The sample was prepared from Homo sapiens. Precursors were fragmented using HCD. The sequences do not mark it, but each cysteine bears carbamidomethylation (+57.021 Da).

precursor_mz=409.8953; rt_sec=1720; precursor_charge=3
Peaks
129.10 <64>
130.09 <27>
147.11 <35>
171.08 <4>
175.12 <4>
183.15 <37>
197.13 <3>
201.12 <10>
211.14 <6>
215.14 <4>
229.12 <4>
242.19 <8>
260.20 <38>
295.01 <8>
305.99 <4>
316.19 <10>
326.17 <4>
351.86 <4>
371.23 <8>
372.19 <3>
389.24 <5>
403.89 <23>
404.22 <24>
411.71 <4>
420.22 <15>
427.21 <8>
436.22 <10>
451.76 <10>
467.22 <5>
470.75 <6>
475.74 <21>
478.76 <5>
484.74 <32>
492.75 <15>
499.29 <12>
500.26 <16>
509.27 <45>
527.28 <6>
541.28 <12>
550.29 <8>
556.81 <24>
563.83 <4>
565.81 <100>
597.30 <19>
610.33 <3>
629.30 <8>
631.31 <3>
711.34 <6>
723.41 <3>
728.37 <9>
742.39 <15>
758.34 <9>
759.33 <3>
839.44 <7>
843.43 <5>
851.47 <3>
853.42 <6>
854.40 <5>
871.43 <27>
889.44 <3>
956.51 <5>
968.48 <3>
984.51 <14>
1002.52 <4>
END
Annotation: 129.10 y1-H2O, 130.09 y1-NH3, 147.11 y1, 183.15 a2, 201.12 LD-CO internal, 211.14 b2, 229.12 LD internal, 242.19 y2-H2O, 260.20 y2, 316.19 y5(2+), 326.17 b3, 371.23 y3-H2O, 372.19 NKE internal, 389.24 y3, 403.89 prec-H2O(3+), 404.22 prec-NH3(3+), 411.71 b7-NH3(2+), 420.22 b7(2+), 451.76 y7(2+), 475.74 b8-H2O(2+), 484.74 b8(2+), 509.27 y8(2+), 541.28 b9(2+), 556.81 y9-H2O(2+), 565.81 y9(2+), 597.30 b5, 711.34 b6, 839.44 b7, 968.48 b8
Best match: PLDRDNKELK
Certainty: very strong, 99%
Other candidates: n/a
Theoretical neutral mass: 1226.6619 Da | Precursor error: +1.8 ppm | Matched intensity: 70% | Bond coverage: 8 of 9 | Stretches of unproven order: R4-D5